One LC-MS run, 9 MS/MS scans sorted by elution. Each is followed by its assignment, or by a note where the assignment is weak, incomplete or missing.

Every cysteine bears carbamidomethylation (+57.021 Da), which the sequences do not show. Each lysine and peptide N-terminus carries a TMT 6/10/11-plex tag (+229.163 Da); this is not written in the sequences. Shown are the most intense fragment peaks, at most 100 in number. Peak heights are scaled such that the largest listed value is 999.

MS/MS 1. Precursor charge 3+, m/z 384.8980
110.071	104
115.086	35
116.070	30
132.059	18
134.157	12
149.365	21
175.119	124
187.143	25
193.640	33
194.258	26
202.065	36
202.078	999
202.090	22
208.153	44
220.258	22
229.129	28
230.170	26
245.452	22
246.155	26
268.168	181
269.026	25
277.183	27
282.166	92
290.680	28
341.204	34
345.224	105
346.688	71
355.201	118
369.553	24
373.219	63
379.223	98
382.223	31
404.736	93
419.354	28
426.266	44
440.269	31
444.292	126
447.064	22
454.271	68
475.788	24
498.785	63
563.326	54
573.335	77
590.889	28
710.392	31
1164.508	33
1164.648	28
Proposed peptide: RGHEVVAR, 99%
Interpreted peaks:
ion	m/z
y1+	175.119
y2+	246.155
y3+	345.224
y4+	444.292
y5+	573.335
y6+	710.392
b1++	193.640
b3++	290.680
b4++	355.201
b5++	404.736
b6++	454.271
y2-NH3+	229.129
b2-NH3+	426.266
b3-NH3+	563.326
b3-NH3++	282.166
b4-NH3++	346.688
p-NH3+++	379.223
imm H	110.071
cleaved tag	230.170

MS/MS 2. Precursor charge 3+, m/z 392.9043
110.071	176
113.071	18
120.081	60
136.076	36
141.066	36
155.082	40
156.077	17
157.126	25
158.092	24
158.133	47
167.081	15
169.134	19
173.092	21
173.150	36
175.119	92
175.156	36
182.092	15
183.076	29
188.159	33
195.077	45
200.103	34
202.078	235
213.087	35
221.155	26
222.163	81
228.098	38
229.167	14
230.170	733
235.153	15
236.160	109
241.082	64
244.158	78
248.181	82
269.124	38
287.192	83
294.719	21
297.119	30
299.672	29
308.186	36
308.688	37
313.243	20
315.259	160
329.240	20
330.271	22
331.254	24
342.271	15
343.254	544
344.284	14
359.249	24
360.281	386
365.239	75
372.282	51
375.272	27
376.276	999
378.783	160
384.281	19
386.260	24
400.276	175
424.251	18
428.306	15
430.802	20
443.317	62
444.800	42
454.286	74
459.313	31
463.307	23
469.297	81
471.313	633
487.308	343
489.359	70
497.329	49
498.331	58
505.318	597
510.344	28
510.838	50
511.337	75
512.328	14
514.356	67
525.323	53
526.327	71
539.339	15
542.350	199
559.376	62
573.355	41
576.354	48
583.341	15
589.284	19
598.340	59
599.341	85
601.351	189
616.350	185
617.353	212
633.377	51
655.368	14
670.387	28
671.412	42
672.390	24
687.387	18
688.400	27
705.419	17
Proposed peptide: GLSNAEK, 40% / GISNAEK, 40%
Interpreted peaks for the first candidate:
ion	m/z
y1+	376.276
y2+	505.318
y3+	576.354
b1+	287.192
b2+	400.276
b3+	487.308
b4+	601.351
b5+	672.390
y1-NH3+	359.249
y2-H2O++	244.158
b3-H2O+	469.297
b4-H2O+	583.341
a2+	372.282
a3+	459.313
a4+	573.355
cleaved tag	230.170

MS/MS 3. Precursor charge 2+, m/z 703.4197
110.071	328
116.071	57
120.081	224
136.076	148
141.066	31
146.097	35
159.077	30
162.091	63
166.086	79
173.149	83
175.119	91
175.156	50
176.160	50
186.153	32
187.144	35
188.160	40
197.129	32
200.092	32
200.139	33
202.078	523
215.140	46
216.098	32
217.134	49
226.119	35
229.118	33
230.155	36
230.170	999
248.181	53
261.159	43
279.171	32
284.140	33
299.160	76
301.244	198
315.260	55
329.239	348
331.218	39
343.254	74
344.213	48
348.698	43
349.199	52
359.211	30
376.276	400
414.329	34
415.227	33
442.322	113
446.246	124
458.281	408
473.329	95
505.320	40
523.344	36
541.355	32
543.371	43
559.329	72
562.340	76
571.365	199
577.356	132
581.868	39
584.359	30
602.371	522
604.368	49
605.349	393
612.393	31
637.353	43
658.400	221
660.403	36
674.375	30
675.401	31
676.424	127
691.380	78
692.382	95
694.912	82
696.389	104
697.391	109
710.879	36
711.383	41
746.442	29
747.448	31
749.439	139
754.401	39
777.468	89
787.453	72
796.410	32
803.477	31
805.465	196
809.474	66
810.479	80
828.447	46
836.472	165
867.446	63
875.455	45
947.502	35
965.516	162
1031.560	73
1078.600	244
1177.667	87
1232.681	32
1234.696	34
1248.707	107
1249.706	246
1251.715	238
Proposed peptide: no confident match

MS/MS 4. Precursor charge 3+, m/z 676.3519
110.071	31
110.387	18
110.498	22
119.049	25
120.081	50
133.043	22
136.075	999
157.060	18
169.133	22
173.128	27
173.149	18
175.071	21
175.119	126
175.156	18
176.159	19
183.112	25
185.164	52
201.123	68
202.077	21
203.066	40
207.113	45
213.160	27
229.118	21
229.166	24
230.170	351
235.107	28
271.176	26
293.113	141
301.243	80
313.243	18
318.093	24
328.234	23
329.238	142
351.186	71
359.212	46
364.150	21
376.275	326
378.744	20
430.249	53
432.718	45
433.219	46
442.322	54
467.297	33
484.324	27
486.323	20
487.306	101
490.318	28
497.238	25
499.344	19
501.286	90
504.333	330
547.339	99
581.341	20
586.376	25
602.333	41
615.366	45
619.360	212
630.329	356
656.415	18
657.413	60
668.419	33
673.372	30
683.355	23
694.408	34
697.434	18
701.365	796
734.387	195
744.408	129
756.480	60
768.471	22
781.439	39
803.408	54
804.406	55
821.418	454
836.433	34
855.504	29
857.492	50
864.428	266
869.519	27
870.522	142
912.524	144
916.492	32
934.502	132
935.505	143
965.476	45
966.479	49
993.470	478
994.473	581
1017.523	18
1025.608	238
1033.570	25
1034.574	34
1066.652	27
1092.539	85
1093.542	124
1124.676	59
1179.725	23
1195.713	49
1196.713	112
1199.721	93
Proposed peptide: none found

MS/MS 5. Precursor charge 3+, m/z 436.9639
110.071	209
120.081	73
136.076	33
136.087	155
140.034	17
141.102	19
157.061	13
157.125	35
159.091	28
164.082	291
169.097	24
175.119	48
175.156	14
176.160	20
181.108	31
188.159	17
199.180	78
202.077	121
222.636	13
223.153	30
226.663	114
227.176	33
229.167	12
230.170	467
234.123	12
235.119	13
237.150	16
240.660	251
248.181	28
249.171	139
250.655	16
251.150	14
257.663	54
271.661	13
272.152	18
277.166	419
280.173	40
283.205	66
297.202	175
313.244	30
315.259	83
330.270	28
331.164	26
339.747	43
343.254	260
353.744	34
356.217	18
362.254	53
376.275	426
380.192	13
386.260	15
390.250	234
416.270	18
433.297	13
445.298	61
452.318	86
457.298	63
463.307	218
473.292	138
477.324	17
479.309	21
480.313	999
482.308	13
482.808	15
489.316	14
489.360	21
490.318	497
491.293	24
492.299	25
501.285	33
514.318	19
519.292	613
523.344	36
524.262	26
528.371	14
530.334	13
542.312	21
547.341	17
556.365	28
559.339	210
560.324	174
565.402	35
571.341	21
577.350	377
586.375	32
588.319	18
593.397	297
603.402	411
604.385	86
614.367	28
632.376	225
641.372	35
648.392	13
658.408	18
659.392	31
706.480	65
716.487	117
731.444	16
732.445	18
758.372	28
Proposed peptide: IHLLLNK, 85%
Interpreted peaks:
ion	m/z
y1+	376.275
y2+	490.318
y3+	603.402
y4+	716.487
b1+	343.254
b2+	480.313
b2++	240.660
b3+	593.397
b3++	297.202
b4+	706.480
b4++	353.744
y2-NH3+	473.292
y2-NH3++	237.150
y3-NH3+	586.375
a1+	315.259
a2+	452.318
a3+	565.402
int(LL-CO)	199.180
int(LL)	227.176
int(HL)	251.150
imm H	110.071
cleaved tag	230.170

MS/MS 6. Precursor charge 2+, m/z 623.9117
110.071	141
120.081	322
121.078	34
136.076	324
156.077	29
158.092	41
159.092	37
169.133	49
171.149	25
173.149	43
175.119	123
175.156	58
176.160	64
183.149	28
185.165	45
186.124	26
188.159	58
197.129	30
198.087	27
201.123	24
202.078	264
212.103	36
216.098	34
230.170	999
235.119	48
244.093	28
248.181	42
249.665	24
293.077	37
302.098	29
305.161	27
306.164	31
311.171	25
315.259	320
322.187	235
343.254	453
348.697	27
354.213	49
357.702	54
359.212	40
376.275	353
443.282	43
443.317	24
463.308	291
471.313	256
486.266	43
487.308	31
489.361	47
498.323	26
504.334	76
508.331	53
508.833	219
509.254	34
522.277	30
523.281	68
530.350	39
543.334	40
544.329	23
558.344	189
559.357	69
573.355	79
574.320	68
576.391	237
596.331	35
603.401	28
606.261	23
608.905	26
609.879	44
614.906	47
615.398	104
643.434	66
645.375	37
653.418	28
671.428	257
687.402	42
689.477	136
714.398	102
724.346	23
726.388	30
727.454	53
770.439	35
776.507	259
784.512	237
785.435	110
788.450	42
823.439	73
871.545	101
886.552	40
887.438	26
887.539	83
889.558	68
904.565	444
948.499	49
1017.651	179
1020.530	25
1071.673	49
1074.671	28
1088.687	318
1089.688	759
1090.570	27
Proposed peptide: IQSLLSK, 90%
Interpreted peaks:
ion	m/z
y1+	376.275
y2+	463.308
y3+	576.391
y4+	689.477
y5+	776.507
y6+	904.565
b1+	343.254
b2+	471.313
b3+	558.344
b4+	671.428
b5+	784.512
b6+	871.545
y6-H2O+	886.552
y6-NH3+	887.539
b4-H2O+	653.418
a1+	315.259
a2+	443.317
a3+	530.350
a4+	643.434
p-H2O++	614.906
p-NH3++	615.398
cleaved tag	230.170

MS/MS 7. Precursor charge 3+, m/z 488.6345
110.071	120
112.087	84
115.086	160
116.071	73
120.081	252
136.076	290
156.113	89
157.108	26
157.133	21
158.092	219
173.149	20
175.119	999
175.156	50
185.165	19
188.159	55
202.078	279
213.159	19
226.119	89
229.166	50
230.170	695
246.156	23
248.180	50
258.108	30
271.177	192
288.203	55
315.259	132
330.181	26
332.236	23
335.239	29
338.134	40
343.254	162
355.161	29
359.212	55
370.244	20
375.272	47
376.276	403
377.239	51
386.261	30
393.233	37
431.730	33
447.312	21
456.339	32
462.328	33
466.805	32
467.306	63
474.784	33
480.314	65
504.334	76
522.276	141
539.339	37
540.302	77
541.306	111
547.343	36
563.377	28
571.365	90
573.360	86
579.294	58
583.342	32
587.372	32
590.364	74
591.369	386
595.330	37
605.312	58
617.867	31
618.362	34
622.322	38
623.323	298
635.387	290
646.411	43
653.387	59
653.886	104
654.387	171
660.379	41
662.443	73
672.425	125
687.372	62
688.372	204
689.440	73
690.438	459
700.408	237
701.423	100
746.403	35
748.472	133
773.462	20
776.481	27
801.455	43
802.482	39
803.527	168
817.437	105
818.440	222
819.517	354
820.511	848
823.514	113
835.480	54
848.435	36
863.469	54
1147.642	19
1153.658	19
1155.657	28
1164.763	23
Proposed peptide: no confident match

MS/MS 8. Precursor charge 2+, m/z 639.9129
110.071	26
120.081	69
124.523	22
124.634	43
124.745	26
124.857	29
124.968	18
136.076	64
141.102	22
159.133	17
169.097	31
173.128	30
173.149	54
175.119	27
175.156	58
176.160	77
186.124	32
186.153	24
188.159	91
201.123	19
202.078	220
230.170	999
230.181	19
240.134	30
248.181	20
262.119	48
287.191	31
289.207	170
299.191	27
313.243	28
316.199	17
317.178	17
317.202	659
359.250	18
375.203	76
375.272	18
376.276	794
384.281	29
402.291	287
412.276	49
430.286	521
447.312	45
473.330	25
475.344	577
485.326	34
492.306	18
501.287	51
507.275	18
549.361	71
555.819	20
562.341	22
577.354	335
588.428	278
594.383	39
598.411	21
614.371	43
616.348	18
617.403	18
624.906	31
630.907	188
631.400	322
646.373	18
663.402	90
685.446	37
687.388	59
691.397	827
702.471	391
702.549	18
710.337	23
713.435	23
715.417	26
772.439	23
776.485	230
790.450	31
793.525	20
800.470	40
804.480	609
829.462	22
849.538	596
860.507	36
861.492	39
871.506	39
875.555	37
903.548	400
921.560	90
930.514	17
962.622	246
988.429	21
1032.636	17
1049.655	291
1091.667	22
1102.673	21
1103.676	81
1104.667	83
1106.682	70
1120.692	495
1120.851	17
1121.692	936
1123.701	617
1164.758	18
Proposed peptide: SIFNIVK, 90%
Interpreted peaks:
ion	m/z
y1+	376.276
y2+	475.344
y3+	588.428
y4+	702.471
y5+	849.538
y6+	962.622
b1+	317.202
b2+	430.286
b3+	577.354
b4+	691.397
b5+	804.480
b6+	903.548
y1-NH3+	359.250
y4-NH3+	685.446
b2-H2O+	412.276
a1+	289.207
a2+	402.291
a3+	549.361
a4+	663.402
a5+	776.485
a6+	875.555
p-H2O++	630.907
p-NH3++	631.400
int(FN)	262.119
int(IFN)	375.203
imm F	120.081
cleaved tag	230.170

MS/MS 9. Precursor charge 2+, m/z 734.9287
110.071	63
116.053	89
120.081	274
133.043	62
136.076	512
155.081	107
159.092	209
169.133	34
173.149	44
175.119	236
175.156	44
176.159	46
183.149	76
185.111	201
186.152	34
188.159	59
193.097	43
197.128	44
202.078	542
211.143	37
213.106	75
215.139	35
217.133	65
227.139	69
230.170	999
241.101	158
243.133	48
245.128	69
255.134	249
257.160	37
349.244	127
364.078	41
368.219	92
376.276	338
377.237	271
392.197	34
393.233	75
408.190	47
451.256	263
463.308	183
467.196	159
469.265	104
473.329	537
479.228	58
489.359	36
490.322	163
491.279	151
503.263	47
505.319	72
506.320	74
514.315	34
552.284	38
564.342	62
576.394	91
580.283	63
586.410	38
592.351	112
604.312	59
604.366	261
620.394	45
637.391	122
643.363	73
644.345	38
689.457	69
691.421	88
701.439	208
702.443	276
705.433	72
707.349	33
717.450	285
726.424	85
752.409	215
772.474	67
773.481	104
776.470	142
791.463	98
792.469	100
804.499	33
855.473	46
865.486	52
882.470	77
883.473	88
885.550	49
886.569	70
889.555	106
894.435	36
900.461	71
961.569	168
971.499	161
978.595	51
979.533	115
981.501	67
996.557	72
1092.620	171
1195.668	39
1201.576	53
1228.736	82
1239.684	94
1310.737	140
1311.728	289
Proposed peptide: FLNIPFYAVR, 90%
Interpreted peaks:
ion	m/z
y1+	175.119
y6+	752.409
y7+	865.486
y8+	979.533
y9+	1092.620
b1+	377.237
b2+	490.322
b3+	604.366
b4+	717.450
b6+	961.569
b8+	1195.668
y2-NH3+	257.160
a1+	349.244
a4+	689.457
int(PFY)	408.190
int(PFYA)	479.228
imm F	120.081
imm Y	136.076
cleaved tag	230.170

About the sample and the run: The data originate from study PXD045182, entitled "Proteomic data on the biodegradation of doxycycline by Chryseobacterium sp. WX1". Source species: Chryseobacterium sp. P567. Sample details: strain: WX1; material: cells; time: 24 h; medium: doxycycline degradation medium. Protease for the digest: trypsin. The peptide ions were fragmented by HCD; the mass spectrometer was Orbitrap Exploris 480.